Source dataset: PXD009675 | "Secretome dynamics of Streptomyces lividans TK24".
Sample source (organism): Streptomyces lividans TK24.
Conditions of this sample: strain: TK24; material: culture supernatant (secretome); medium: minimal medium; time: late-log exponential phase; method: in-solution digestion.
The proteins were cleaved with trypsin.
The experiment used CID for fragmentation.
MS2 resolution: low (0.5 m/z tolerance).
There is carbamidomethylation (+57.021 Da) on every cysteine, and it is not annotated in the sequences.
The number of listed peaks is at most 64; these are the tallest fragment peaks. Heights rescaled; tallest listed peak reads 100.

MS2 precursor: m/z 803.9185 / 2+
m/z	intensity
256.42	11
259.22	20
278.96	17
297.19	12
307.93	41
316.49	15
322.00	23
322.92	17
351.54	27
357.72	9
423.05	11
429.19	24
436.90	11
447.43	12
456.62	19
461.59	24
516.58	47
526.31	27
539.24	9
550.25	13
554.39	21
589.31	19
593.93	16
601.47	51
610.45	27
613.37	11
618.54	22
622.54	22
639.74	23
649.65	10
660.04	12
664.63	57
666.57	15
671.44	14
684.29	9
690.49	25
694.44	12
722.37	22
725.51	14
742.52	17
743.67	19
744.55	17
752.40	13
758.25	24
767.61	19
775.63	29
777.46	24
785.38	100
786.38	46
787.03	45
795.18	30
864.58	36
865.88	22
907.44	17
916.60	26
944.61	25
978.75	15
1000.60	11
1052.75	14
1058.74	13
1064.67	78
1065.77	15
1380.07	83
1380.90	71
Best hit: QVPFASLSLGGIDM[Oxidation]R, 99%
Monoisotopic mass: 1605.8185 Da
Error: +2.5 ppm
Intensity explained: 34%
Bonds covered: 7 of 14
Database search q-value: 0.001
Protein match: Htaa domain-containing protein (SLIV_26365, A0ABM5R6R1)
Species: Streptomyces lividans
Neutral mass: 1605.822 Da
Order not fixed by the main ion series: Q1-V2, P3-A5, S6-L7, I12-R15
Peaks accounted for:
y13: 1380.07
y10: 1064.67
y13 iso1: 1380.90
y6: 664.63
y8: 864.58
parent-H2O++: 795.18
b5-NH3: 526.31
y13++: 690.49
y7: 777.46
b7: 743.67
y5-H2O: 589.31
y10 iso1: 1065.77
b7-H2O: 725.51
y4: 550.25
a3: 297.19
b10: 1000.60
b6-NH3: 613.37